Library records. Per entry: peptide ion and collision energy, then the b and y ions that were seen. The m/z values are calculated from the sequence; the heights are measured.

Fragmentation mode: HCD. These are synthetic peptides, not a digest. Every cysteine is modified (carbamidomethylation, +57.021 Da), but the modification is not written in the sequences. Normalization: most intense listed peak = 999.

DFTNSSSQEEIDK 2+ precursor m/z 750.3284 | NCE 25
147.113 157 y1
262.140 335 y2
263.103 626 b2
364.150 368 b3
375.224 182 y3
504.266 246 y4
565.225 211 b5
619.281 477 y11^2
633.309 175 y5
761.368 119 y6
848.400 559 y7
935.432 567 y8
1022.464 999 y9
1136.507 773 y10
1237.554 498 y11

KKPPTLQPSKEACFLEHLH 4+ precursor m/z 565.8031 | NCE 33
129.102 776 b2^2
136.078 57 y3^3
156.077 999 y1
184.788 4 b5^3
203.614 10 y3^2
226.155 10 b4^2
257.197 92 b2
268.135 7 y4^2
269.161 173 y2
276.679 10 b5^2
324.677 16 y5^2
333.221 66 b6^2
354.250 18 b3
397.250 38 b7^2
398.211 20 y6^2
406.220 106 y3
478.226 19 y7^2
489.906 53 y12^3
513.745 15 y8^2
535.262 113 y4
552.350 28 b5
570.287 6 y14^3
578.266 8 y9^2
636.321 53 y16^3
642.314 56 y10^2
648.346 95 y5
665.434 51 b6
668.672 143 y17^3
685.830 56 y11^2
711.370 18 y18^3
733.395 18 b13^2
734.356 263 y12^2
793.493 25 b7
795.415 54 y6
806.929 13 b14^2
854.927 30 y14^2
905.451 14 y15^2
953.978 17 y16^2
955.445 40 y7
1002.504 10 y17^2
1026.483 48 y8
1155.525 31 y9

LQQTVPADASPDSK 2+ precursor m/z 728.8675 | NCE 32
147.113 7 y1
234.145 68 y2
242.150 268 b2
349.172 8 y3
370.208 82 b3
444.209 60 y9^2
446.225 246 y4
471.256 46 b4
493.743 4 y10^2
533.257 81 y5
570.325 36 b5
604.294 93 y6
719.321 50 y7
790.358 27 y8
887.411 999 y9
986.479 99 y10
1087.527 126 y11
1215.585 74 y12

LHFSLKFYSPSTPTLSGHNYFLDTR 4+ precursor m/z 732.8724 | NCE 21
175.119 20 y1
251.150 944 b2
276.167 999 y2
375.203 86 b9^3
391.194 20 y3
398.219 159 b3
437.253 73 b7^2
485.251 33 b4
504.278 21 y4
507.588 113 y13^3
518.784 167 b8^2
533.259 23 y8^2
541.271 30 y14^3
561.770 25 y9^2
562.300 304 b9^2
598.335 65 b5
602.632 520 y16^3
610.827 74 b10^2
631.643 108 y17^3
651.346 61 y5
654.343 65 b11^2
667.679 56 b18^3
704.867 891 b12^2
705.693 47 b19^3
712.352 63 y12^2
726.430 58 b6
735.020 39 y19^3
760.048 77 b20^3
760.878 460 y13^2
777.718 27 y20^3
809.071 29 b21^3
811.402 65 y14^2
814.409 47 y6
815.413 53 y21^3
844.424 199 y22^3
854.918 86 y15^2
885.108 316 b23^3
893.446 845 y23^3
903.444 559 y16^2
928.452 67 y7
946.961 182 y17^2
1036.562 39 b8
1102.026 37 y19^2
1123.594 115 b9
1408.726 30 b12

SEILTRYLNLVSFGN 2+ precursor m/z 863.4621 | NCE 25
133.061 126 y1
190.082 444 y2
217.082 89 b2
330.166 111 b3
337.151 414 y3
424.183 795 y4
443.250 34 b4
488.777 5 b8^2
523.251 215 y5
544.298 19 b5
545.798 202 b9^2
602.340 420 b10^2
636.335 77 y6
651.874 122 b11^2
695.390 120 b12^2
698.883 7 y12^2
700.399 83 b6
750.378 68 y7
755.425 5 y13^2
768.925 14 b13^2
797.435 52 b14^2
863.462 144 y8
976.546 299 b8
1026.526 6 y9
1090.589 241 b9
1182.627 21 y10
1203.673 377 b10
1283.674 46 y11
1302.742 999 b11
1389.774 262 b12
1396.758 23 y12
1536.842 41 b13
1593.864 16 b14